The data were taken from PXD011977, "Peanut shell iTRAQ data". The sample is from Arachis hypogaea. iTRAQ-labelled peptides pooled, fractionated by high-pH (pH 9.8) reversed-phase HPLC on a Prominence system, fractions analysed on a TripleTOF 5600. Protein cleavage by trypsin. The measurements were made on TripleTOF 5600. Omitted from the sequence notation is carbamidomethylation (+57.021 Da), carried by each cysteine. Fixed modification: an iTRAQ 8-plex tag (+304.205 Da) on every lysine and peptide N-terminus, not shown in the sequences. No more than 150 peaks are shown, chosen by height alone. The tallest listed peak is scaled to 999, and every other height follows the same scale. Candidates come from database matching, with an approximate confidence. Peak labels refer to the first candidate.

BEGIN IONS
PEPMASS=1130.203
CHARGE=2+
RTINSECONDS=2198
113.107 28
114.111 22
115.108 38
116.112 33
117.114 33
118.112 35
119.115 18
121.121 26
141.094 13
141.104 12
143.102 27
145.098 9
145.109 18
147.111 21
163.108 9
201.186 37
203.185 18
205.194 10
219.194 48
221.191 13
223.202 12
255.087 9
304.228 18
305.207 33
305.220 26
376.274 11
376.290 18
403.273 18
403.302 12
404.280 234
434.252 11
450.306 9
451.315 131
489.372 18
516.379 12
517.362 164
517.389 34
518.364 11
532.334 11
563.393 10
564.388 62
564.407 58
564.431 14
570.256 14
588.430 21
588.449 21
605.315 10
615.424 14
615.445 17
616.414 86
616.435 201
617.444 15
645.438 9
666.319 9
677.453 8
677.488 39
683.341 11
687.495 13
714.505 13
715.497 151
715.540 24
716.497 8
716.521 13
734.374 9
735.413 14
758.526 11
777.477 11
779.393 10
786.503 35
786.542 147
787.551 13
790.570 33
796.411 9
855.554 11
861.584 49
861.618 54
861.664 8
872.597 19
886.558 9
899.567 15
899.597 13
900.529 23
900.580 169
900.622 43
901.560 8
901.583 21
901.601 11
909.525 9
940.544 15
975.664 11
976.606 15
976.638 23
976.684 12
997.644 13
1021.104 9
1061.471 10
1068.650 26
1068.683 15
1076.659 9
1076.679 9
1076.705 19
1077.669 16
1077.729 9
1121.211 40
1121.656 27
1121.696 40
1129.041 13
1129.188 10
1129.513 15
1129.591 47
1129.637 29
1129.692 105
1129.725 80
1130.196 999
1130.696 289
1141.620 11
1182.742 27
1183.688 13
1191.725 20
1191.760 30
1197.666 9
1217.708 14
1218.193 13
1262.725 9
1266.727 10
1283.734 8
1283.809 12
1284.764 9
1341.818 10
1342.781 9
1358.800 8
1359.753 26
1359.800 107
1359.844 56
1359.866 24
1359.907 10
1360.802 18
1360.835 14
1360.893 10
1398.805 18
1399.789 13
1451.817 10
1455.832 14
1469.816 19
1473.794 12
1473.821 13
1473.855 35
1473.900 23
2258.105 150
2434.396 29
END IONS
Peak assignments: 113.11: tag reporter | 114.11: tag reporter | 115.11: tag reporter | 116.11: tag reporter | 117.11: tag reporter | 118.11: tag reporter | 119.12: tag reporter | 121.12: tag reporter | 376.29: a1 | 404.28: b1 | 451.32: y1 | 489.37: a2 | 517.36: b2 | 518.36: b2 isotope | 564.41: y2 | 570.26: PAN(deam)TNA internal | 588.43: a3 | 616.44: b3 | 617.44: b3 isotope | 677.49: y3 | 715.50: b4 | 716.50: b4 isotope | 786.54: b5 | 787.55: b5 isotope | 790.57: y4 | 861.62: y5 | 900.58: b6 | 901.58: b6 isotope | 975.66: y6 | 997.64: b7 | 1068.68: b8 | 1076.71: y7 | 1121.21: prec-H2O++ | 1121.70: prec-NH3++ | 1130.20: prec++ | 1130.70: prec++ isotope | 1183.69: b9 | 1191.73: y8 | 1266.73: b10-H2O | 1284.76: b10 | 1341.82: y10-H2O | 1342.78: y10-NH3 | 1359.80: y10 | 1398.81: b11 | 1451.82: b12-H2O | 1455.83: y11-H2O | 1469.82: b12 | 1473.86: y11
Best match: VLVVANPAN(deam)TNALILK
Confidence: 0.70
Lower-ranked matches: VLVVANPANTN(deam)ALILK, 0.25
Positional isomers that this scan does not fully resolve.
Precursor neutral mass: 2258.391 Da